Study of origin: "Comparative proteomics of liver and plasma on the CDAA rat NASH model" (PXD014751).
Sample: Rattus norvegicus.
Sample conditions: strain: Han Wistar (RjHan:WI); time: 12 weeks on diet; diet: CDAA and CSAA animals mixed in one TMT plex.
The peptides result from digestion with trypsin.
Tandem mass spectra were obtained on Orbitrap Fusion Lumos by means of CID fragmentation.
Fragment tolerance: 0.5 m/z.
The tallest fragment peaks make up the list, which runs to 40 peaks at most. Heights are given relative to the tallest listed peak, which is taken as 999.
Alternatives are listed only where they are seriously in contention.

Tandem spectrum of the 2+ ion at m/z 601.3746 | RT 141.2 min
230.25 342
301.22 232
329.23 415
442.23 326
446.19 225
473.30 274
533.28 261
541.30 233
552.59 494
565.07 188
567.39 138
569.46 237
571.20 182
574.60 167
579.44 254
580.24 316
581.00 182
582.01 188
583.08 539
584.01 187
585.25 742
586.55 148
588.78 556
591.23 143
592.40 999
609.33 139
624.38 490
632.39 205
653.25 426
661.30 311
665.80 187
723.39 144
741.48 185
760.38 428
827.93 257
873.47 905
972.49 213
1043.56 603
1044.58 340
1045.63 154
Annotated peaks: 661.30 -> y7, 760.38 -> y8, 873.47 -> y9, 329.23 -> b1, 442.23 -> b2, 541.30 -> b3, 741.48 -> b5, 723.39 -> b5-H2O, 301.22 -> a1, 592.40 -> prec-H2O++
Ranked matches:
- (+229.16)-VLVSLTAGGR (99%)
Modifications: a TMT 6/10/11-plex tag on the N-terminus; Elemental formula: C50[13C]4H97N14[15N]O15; Monoisotopic mass: 1200.7393 Da; Precursor error: -3.9 ppm; Bonds covered: 4 of 9; Protein match: Annexin A4 (Anxa4, P55260); Residues: 151-160; Protein's organism: Rattus norvegicus; Order taken from the database: S4-L5, T6-R10